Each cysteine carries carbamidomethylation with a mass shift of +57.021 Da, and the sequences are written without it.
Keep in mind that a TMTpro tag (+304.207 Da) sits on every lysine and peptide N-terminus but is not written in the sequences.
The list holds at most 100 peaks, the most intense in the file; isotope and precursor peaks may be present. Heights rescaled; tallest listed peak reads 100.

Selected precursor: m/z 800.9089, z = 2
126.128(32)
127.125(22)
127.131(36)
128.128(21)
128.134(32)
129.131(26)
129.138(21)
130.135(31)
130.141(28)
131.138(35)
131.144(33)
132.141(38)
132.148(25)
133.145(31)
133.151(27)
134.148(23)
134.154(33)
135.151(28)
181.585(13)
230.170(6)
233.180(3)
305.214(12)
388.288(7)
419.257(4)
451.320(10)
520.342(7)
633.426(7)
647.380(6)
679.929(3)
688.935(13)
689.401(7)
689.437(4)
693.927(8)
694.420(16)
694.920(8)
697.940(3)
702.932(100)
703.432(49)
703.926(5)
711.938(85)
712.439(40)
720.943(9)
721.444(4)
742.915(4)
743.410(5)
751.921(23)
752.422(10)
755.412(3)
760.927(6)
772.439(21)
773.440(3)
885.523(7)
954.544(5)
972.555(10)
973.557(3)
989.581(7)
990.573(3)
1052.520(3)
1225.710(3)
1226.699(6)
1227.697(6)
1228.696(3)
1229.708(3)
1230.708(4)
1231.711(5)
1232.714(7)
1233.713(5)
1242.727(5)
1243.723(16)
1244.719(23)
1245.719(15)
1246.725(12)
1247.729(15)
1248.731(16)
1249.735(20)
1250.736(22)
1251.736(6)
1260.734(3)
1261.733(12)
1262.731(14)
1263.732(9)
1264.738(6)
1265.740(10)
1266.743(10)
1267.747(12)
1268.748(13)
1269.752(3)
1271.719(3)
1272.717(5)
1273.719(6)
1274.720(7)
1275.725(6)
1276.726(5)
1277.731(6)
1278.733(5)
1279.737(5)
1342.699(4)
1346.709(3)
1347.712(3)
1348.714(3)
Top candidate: NNRT[Phospho]IS[Phospho]K
Estimated confidence: very likely
Bonds covered: 3 of 6
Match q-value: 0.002
Protein match: Serine/arginine-rich splicing factor 1 (PF3D7_0517300, Q8I3T5)
Observed mass: 1599.803 Da
Residues whose order the peaks leave open: N2-R3, T4-S6
Peaks accounted for: tag reporter 132.141, tag reporter 127.131, tag reporter 131.138, tag reporter 134.154, tag reporter 131.144, tag reporter 126.128, tag reporter 128.134, tag reporter 133.145, tag reporter 130.135, tag reporter 135.151, tag reporter 130.141, tag reporter 133.151, tag reporter 129.131, tag reporter 132.148, tag reporter 134.148, p-H3PO4^2+ 751.921, tag reporter 127.125, b4-H3PO4 772.439, tag reporter 129.138, tag reporter 128.128, intact tag 305.214, y1 451.320, p-H3PO4^2+ isotope 752.422, y3-H3PO4 633.426, b5-H3PO4 885.523, b3 689.401, y2-H3PO4 520.342, b1 419.257, b4-H3PO4 isotope 773.440, b6-H3PO4 1052.520

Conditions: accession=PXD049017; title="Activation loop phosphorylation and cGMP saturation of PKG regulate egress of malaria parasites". Species sampled: Plasmodium falciparum 3D7. Protease used: trypsin. Mass spectrometer: Orbitrap Eclipse. Fragmentation method: HCD.